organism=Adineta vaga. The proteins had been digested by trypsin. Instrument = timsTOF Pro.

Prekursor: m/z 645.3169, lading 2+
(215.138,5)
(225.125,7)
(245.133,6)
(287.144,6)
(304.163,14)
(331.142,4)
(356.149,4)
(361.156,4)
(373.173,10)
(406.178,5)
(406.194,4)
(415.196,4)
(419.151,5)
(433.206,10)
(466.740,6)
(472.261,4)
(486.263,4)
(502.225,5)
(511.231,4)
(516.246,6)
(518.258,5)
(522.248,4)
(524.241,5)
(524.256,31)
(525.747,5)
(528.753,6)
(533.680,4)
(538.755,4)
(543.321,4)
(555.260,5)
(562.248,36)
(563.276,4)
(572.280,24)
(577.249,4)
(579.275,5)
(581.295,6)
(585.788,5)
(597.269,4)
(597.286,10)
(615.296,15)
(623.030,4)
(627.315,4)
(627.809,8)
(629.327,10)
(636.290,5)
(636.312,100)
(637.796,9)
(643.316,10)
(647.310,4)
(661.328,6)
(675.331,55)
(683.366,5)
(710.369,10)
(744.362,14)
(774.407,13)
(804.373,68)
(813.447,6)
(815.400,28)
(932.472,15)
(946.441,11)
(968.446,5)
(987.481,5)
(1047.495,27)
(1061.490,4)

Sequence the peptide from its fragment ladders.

In neutral form, the 2+ precursor at m/z 645.3169 has a mass of 1288.619 Da.

y ladder, read from the C-terminal end, beginning with water plus a proton (19.018):
y2 304.163: +285.145 = a gap that fits E + R, or V + W (order open)
y3 433.206: +129.043 = E
y4 562.248: +129.042 = E
y5 675.331: +113.083 = L/I
y6 804.373: +129.042 = E
y7 932.472: +128.099 = K
y8 1047.495: +115.023 = D
Mass difference, last y ion to MH+: 242.13 = a gap that fits E + L/I, or K + N (order open)

b series, read from the N-terminus, starting from a proton (1.007):
b(n) 486.263: +485.256 = a gap that this step does not resolve
b(n) 615.296: +129.033 = E

Combined: [242.13]DKELEE[285.145]. These steps give only the mass of each gap. L stands for leucine or isoleucine, which have the same mass.

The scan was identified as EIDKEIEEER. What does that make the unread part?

- EI: calculated 242.127, observed 242.13
- ER: calculated 285.144, observed 285.145
Peptide mass: 1288.615 Da (calculated).

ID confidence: 99%
Annotated peaks:
636.312 → p-H2O++
804.373 → y(6)
675.331 → y(5)
562.248 → y(4)
524.256 → y(8)++
1047.495 → y(8)
572.280 → y(9)-NH3++
615.296 → b(5)
932.472 → y(7)
304.163 → y(2)
710.369 → b(6)-H2O
433.206 → y(3)
597.286 → b(5)-H2O
373.173 → internal DKE
225.125 → b(2)-H2O
466.740 → y(7)++
215.138 → a(2)
968.446 → b(8)-H2O
486.263 → b(4)
415.196 → y(3)-H2O
Apparently also in the isolation window: ITQMATAPDANR, charge 2, m/z 644.82; its peaks: y(6) 643.316, y(7) 744.362, y(8) 815.400, y(9) 946.441